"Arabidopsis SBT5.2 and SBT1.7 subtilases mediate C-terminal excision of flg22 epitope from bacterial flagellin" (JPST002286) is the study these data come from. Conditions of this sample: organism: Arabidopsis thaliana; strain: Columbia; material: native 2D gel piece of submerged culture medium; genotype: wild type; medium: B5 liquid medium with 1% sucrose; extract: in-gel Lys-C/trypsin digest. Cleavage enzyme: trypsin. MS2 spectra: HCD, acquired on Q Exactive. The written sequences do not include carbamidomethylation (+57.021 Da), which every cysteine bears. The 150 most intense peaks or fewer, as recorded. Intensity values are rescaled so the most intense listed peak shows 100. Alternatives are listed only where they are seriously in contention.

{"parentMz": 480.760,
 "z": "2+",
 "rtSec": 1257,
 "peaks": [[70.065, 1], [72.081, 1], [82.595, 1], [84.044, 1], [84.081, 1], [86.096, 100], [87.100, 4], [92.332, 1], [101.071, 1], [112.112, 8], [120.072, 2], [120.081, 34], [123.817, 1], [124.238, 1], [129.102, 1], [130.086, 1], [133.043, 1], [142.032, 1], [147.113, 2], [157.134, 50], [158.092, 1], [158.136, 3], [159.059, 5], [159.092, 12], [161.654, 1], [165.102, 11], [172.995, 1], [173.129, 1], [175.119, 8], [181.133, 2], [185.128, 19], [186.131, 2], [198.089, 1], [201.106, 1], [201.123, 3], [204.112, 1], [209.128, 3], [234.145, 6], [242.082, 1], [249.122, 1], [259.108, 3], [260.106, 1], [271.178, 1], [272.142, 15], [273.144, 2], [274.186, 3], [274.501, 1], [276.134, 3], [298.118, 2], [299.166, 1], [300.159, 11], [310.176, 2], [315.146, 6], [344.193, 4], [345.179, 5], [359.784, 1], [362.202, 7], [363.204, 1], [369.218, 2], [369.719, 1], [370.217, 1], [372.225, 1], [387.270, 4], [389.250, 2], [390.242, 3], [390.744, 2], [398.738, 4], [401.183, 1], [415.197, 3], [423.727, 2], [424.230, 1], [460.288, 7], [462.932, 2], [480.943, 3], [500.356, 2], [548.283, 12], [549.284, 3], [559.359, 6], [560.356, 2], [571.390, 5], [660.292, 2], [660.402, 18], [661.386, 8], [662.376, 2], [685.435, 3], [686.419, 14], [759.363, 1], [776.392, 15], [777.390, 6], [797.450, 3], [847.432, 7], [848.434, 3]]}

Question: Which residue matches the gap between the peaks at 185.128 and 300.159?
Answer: Here the gap is 115.031, a match for aspartate (D) with its residue mass of 115.027.

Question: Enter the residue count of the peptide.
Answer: Residues: 8.

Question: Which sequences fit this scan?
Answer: LADLWQSK (secure)

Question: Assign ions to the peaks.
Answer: 147.11 y_1 +K, 234.15 y_2 +S, 362.20 y_3 +Q, 548.28 y_4 +W, 776.39 y_6 +DL, 847.43 y_7 +A, 185.13 b_2 +LA, 300.16 b_3 +D, 129.10 y_1-H2O, 130.09 y_1-NH3, 344.19 y_3-H2O, 345.18 y_3-NH3, 759.36 y_6-NH3, 157.13 a_2, 315.15 WQ internal, 415.20 DLW internal, 84.04 Q-NH3 immonium, 84.08 K-NH3 immonium, 86.10 L/I immonium, 101.07 Q immonium, 159.09 W immonium, 87.10 L/I immonium 13C, 158.14 a_2 13C, 186.13 b_2 13C, 363.20 y_3 13C, 549.28 y_4 13C, 777.39 y_6 13C, 848.43 y_7 13C